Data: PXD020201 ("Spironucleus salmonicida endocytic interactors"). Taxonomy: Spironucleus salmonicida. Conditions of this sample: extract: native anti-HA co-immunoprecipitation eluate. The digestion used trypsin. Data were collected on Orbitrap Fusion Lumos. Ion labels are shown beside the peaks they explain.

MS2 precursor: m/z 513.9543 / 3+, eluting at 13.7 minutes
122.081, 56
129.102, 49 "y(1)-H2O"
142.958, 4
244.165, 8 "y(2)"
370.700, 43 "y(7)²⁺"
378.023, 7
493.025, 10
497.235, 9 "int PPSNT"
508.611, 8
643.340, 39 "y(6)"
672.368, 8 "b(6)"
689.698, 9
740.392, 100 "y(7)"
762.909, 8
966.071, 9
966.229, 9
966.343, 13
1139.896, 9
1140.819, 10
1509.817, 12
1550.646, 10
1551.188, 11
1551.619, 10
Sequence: KLQSNTKPPSNTPK, probability 0.90
Modified residues: none; Formula: C66H114N20O22; Monoisotopic mass: 1538.8417 Da; Precursor error: -0.4 ppm; Matched intensity: 57%; Cleavages seen: 4 of 13; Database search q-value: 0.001; Taxon: Spironucleus salmonicida; Observed mass: 1538.841 Da; Order not fixed by the main ion series: K1-T6, P9-T12, P13-K14